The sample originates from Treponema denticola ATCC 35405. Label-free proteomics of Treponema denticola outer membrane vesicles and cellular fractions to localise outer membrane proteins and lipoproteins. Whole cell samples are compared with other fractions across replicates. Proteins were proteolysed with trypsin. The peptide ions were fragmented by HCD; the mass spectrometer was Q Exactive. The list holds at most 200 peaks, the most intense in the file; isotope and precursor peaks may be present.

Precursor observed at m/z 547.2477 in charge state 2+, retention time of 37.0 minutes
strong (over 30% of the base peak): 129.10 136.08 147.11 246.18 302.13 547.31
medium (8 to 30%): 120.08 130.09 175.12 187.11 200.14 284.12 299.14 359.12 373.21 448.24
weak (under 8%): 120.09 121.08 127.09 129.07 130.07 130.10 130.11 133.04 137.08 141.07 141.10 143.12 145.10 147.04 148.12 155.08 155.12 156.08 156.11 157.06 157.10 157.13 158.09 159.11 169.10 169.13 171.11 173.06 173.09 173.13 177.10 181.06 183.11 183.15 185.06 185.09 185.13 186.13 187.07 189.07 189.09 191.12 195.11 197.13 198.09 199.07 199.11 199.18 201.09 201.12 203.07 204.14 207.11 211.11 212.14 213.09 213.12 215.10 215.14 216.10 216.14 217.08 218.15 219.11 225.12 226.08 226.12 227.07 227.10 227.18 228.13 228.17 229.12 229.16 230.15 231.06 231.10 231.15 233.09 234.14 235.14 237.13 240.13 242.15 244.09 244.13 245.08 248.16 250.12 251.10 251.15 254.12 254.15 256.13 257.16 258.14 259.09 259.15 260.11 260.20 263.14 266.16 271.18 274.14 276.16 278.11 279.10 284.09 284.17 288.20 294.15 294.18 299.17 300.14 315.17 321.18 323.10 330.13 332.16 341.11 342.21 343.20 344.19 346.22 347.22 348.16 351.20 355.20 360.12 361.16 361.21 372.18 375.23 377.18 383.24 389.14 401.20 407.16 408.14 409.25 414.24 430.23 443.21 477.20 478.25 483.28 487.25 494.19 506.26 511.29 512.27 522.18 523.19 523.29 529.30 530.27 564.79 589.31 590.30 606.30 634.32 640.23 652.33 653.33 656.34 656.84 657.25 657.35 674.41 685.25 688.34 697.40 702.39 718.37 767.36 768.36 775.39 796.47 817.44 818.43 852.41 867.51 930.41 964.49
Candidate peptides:
- YYDENYVK (0.99)
Formula: C51H68N10O17
Calculated monoisotopic mass: 1092.4764 Da
Share of listed intensity explained: 40%
Precursor neutral mass: 1092.481 Da
Residues whose order the peaks leave open: none
Peaks accounted for: 136.08 [imm(Y)], 129.10 [y1-H2O], 246.18 [y2], 147.11 [y1], 130.09 [y1-NH3], 299.14 [a2], 359.12 [DEN internal], 522.18 [YDEN internal], 137.08 [imm(Y) isotope], 767.36 [y6], 228.17 [y2-H2O], 652.33 [y5], 409.25 [y3], 523.29 [y4], 685.25 [b5], 407.16 [ENY internal], 768.36 [y6 isotope], 634.32 [y5-H2O], 341.11 [DEN-H2O internal], 300.14 [a2 isotope], 408.14 [YDE internal], 148.12 [y1 isotope], 389.14 [ENY-H2O internal], 377.18 [NYV internal], 523.19 [YDEN internal isotope], 229.16 [y2-NH3], 657.25 [a5], 360.12 [DEN internal isotope], 506.26 [y4-NH3], 653.33 [y5 isotope]